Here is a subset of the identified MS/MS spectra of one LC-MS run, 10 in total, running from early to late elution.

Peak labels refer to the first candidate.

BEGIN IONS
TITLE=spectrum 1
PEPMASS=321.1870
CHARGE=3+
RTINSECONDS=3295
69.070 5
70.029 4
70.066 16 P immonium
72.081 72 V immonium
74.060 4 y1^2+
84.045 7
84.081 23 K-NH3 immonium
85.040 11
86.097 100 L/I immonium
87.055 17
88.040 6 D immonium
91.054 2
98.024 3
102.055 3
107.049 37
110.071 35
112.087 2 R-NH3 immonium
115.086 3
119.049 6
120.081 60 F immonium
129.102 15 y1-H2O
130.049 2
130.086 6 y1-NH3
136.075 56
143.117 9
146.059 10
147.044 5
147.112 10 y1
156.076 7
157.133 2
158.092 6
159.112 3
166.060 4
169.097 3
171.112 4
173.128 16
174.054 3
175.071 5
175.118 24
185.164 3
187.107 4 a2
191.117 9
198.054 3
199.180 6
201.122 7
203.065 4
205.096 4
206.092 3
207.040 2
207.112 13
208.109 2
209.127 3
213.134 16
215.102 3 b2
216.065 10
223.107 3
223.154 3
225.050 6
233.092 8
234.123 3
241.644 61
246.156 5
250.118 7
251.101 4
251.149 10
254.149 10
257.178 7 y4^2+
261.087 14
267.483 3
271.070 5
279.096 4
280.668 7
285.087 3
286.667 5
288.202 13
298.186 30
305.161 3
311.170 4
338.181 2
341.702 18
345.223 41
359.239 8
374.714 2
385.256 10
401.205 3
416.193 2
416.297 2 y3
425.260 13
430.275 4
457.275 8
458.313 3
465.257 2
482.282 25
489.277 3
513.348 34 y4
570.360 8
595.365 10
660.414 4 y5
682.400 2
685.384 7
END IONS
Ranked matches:
* VDSFPLRK: probable, 95%
Calculated mass: 960.5393 Da; Intensity explained: 32%
Probable co-eluting peptide: NYSLHGLR, charge 3, m/z 320.51; its peaks: y1 175.118, y2 288.202, y3 345.223, y4 482.282, y5 595.365, y6 682.400

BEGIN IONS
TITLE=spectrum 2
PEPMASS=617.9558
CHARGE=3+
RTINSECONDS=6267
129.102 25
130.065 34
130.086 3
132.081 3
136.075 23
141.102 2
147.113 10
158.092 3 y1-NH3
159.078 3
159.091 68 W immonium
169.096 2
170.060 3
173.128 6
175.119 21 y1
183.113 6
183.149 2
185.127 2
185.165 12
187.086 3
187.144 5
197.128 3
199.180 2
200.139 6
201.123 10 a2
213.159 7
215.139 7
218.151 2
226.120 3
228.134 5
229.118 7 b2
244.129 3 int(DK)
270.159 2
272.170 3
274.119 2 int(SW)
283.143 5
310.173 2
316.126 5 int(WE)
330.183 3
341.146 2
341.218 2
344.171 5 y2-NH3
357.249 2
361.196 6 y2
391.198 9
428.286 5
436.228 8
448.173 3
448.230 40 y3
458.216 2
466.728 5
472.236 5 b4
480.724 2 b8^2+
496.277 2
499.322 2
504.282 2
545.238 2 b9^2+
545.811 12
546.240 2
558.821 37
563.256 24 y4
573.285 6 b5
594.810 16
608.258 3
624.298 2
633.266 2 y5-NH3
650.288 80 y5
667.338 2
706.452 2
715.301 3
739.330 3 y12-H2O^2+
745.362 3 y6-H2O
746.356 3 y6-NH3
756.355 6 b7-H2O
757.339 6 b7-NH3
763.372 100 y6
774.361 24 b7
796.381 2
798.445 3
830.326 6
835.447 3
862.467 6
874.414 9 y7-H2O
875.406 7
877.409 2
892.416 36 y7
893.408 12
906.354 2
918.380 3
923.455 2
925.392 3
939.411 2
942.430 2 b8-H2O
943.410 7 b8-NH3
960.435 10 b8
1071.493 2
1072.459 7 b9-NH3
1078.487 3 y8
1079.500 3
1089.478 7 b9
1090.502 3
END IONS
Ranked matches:
* LDKDTSNWELSDSWR: confident, 99%
Calculated mass: 1850.8435 Da; Intensity explained: 58%

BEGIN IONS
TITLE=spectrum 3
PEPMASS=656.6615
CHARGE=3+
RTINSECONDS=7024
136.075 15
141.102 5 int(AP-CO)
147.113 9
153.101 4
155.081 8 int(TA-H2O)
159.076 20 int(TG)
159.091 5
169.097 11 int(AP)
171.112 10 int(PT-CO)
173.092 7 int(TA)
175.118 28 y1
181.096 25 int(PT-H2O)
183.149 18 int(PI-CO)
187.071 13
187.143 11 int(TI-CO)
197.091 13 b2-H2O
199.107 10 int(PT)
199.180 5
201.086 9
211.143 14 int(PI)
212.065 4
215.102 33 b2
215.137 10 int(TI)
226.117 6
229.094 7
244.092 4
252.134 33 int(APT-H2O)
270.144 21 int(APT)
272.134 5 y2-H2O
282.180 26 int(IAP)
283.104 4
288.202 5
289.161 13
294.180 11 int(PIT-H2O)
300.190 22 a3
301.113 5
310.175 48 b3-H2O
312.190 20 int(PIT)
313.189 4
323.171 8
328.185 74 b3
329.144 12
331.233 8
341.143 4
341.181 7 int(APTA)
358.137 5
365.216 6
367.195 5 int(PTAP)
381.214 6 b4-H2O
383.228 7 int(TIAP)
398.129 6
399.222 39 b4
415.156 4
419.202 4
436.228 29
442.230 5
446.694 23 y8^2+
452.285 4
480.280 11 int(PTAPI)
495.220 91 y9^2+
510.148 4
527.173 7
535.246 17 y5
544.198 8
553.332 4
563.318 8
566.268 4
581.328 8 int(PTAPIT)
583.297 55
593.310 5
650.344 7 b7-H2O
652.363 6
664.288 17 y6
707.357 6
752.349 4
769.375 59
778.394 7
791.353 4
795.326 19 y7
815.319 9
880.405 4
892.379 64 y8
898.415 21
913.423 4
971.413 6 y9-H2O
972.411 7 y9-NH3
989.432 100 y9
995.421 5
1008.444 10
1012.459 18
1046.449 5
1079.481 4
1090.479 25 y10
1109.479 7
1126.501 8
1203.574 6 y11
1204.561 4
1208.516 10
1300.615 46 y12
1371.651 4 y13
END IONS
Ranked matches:
* [Acetyl]-ATIAPTAPITPPMESTGDR: confident, 99%
Calculated mass: 1966.9670 Da; Intensity explained: 67%

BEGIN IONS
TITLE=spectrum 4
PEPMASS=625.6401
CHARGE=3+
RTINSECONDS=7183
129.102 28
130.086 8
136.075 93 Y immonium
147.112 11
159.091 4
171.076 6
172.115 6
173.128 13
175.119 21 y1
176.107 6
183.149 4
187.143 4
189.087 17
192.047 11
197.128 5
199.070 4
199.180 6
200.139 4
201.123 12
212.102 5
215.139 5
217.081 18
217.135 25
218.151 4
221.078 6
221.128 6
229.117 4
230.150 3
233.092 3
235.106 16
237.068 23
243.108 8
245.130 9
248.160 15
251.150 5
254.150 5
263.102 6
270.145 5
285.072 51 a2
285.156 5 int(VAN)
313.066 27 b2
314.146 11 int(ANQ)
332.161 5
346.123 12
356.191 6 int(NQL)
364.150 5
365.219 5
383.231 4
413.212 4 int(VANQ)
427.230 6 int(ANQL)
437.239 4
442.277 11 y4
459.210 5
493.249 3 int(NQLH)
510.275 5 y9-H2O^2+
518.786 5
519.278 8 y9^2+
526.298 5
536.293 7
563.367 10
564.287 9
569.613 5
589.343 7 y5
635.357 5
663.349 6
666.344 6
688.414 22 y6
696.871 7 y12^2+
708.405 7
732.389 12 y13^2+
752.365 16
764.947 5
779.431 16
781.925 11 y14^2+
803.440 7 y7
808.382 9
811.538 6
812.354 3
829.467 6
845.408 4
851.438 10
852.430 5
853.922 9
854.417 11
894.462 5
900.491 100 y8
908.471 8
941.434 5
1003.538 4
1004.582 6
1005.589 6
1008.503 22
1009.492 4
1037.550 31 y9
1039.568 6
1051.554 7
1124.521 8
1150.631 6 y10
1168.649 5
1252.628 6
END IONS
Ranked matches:
* YC[Methylthio]VANQLHPDVFPAVR: confident, 99%
Calculated mass: 1873.8967 Da; Intensity explained: 42%

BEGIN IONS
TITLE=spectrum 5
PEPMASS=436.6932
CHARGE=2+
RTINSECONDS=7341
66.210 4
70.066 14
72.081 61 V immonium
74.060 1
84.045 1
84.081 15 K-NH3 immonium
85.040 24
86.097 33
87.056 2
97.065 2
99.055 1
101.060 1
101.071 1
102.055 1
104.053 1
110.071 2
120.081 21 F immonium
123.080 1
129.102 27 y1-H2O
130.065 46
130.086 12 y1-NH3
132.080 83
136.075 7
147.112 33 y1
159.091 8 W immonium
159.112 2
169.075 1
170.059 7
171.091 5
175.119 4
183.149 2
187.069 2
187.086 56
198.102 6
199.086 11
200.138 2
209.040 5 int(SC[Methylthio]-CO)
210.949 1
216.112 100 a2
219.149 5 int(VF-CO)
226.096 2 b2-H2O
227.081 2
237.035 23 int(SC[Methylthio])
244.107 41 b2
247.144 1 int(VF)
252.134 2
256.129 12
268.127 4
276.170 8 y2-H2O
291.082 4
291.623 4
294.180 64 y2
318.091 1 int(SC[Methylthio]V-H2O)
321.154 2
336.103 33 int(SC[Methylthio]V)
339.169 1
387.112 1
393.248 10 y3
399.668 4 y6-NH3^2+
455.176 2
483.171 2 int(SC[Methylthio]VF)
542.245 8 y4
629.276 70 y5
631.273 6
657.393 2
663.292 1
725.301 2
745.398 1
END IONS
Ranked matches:
* GWSC[Methylthio]VFK: confident, 99%
Calculated mass: 871.3721 Da; Intensity explained: 60%

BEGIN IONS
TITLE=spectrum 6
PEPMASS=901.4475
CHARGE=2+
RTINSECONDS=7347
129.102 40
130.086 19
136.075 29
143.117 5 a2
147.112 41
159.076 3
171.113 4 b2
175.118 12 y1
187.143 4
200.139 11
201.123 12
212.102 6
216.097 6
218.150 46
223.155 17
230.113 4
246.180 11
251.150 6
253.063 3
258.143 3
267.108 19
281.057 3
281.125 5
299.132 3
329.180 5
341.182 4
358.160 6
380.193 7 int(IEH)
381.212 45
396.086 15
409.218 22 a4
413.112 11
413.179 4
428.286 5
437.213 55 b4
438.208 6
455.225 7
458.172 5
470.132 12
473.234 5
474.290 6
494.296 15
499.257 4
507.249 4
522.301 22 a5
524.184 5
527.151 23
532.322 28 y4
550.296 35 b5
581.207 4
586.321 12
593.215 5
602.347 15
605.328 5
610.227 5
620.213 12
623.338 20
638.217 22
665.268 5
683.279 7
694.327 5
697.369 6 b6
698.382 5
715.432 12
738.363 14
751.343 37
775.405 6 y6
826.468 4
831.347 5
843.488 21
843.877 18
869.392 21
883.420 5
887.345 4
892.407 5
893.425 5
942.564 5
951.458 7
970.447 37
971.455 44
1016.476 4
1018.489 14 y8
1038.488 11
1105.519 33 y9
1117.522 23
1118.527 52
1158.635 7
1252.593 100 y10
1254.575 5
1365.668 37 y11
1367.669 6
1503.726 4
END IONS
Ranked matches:
* GIEHIFSNENEPLFR: confident, 99%
Calculated mass: 1800.8795 Da; Intensity explained: 29%
Probable co-eluting peptide: GGGGSFGYSYGGGSGGGFSASSLGGGFGGGSR, charge 3, m/z 902.39; its peaks: b8 683.279, y8 694.327, y9 751.343, y11 951.458, y12 1038.488

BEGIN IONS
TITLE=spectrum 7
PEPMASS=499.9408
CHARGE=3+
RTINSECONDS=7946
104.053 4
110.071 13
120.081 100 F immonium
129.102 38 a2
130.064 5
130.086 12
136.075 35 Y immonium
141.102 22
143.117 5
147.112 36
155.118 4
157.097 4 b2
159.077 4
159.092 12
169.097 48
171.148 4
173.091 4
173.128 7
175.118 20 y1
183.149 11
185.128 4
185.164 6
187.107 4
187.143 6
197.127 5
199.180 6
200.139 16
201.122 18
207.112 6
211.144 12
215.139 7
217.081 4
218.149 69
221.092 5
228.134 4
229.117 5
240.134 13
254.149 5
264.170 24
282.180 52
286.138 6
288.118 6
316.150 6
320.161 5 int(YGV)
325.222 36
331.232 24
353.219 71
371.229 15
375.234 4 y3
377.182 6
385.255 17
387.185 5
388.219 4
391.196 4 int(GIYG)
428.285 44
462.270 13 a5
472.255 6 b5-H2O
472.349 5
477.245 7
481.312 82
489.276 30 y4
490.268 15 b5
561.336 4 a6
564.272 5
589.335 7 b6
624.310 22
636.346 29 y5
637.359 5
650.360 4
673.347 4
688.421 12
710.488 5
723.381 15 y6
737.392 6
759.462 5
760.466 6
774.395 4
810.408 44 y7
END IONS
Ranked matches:
* VGIYGVVSSFNTVR: confident, 99%
Calculated mass: 1496.7987 Da; Intensity explained: 30%

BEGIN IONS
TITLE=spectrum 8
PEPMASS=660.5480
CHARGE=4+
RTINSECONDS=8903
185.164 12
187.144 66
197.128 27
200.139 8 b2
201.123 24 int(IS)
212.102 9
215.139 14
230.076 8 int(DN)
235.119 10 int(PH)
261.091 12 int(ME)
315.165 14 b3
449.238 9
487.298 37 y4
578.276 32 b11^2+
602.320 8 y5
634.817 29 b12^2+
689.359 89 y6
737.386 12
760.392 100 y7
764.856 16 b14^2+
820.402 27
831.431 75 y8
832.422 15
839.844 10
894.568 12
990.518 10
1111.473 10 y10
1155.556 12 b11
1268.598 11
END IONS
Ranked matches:
* AKDPHAYISGDIMEC[Methylthio]MAASDNVVR: probable, 90%
Calculated mass: 2638.1648 Da; Intensity explained: 68%

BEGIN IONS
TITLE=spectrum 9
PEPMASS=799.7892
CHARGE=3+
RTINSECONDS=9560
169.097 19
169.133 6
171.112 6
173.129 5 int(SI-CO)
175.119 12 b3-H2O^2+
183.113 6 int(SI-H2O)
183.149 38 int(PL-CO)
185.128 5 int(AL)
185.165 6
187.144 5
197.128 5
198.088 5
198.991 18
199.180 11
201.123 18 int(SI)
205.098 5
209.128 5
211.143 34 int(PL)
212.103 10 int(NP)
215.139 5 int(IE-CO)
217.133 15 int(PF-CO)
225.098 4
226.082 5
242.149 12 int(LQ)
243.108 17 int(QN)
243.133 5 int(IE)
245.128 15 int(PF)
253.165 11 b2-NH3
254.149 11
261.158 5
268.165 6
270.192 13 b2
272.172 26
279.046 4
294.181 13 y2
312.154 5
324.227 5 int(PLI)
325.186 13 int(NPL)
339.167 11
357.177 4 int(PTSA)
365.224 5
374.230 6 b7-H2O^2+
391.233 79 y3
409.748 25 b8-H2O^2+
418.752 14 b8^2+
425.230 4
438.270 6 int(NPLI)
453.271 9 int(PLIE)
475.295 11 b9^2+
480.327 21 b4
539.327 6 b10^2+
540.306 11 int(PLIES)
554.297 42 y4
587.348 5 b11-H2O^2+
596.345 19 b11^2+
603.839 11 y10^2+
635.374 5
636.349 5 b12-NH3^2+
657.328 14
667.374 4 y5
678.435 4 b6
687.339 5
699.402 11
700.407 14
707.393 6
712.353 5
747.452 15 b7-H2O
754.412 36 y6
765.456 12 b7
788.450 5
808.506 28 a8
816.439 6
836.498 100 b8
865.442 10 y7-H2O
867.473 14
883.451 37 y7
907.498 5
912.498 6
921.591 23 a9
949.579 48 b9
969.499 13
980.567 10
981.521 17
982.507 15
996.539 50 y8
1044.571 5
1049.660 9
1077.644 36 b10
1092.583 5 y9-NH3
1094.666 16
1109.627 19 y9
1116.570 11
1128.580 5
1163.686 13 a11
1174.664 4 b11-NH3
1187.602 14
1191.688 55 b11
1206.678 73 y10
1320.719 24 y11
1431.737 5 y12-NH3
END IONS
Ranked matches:
* LRPLPTSALQNPLIESIYPFK: confident, 99%
Calculated mass: 2396.3468 Da; Intensity explained: 74%

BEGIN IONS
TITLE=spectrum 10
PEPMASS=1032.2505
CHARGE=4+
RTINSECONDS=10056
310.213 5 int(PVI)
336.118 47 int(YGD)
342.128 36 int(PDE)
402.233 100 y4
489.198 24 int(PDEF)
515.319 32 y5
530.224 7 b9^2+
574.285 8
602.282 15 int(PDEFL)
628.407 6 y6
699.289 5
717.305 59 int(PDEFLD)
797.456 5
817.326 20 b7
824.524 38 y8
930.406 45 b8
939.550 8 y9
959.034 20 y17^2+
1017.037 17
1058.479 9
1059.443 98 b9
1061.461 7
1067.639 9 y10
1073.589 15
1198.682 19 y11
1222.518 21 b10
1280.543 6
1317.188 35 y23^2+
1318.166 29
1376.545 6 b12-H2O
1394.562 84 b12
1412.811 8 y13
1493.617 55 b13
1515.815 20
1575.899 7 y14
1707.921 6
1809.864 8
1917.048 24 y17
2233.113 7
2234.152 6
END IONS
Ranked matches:
* KADEEEDLEYGDVPDEFLDPLMYTIMKDPVILPASK: probable, 90%
Calculated mass: 4124.9738 Da; Intensity explained: 85%

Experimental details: Sample: Saccharomyces cerevisiae. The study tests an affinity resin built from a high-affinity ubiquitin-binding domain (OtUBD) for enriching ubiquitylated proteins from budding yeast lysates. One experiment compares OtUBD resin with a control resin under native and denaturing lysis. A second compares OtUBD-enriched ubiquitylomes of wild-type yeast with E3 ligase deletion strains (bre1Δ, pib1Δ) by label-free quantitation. The sample: material: whole cell lysate, affinity pulldown eluate; medium: YPD; time: mid-exponential phase. Digestion protease: trypsin. The measurements were made on Q Exactive.